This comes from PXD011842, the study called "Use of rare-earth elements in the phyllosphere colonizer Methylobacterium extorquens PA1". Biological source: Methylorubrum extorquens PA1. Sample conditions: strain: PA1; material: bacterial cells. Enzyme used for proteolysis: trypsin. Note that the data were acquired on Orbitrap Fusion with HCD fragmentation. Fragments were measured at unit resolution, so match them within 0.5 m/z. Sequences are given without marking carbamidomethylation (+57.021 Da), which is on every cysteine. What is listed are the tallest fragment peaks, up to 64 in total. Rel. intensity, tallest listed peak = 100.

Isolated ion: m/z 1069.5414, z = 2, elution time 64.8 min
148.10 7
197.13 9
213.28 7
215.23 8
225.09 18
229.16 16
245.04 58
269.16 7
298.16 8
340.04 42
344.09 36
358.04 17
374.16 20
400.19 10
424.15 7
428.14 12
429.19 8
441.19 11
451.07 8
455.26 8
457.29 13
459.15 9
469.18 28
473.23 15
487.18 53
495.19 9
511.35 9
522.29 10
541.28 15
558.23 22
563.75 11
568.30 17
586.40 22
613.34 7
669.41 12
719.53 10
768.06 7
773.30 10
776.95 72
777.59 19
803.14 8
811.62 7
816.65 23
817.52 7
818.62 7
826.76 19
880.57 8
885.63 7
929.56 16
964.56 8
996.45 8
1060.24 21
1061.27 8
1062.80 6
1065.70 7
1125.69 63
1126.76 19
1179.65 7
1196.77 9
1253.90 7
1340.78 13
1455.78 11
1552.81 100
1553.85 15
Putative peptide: ELDEVPDSGAPVIFSAHGVAK
Conf.: 99%
Could also be: nothing close
Molecular formula: C95H148N24O32; Calculated mass: 2137.0691 Da; Precursor error: -0.4 ppm; Protein match: 4-hydroxy-3-methylbut-2-enyl diphosphate reductase (ispH, A0A1P8QTY5); Neutral mass: 2137.068 Da
Fragment ions: 374.16 -> y4, 511.35 -> y5, 669.41 -> y7, 816.65 -> y8, 929.56 -> y9, 1125.69 -> y11, 563.75 -> y11++, 1196.77 -> y12, 1253.90 -> y13, 1340.78 -> y14, 1455.78 -> y15, 1552.81 -> y16, 776.95 -> y16++, 826.76 -> y17++, 358.04 -> b3, 487.18 -> b4, 586.40 -> b5, 885.63 -> b8, 1179.65 -> y12-NH3, 719.53 -> y15-H2O++, 768.06 -> y16-H2O++, 225.09 -> b2-H2O, 340.04 -> b3-H2O, 469.18 -> b4-H2O, 568.30 -> b5-H2O, 215.23 -> a2, 459.15 -> a4, 558.23 -> a5, 817.52 -> y8 13C, 1126.76 -> y11 13C, 1553.85 -> y16 13C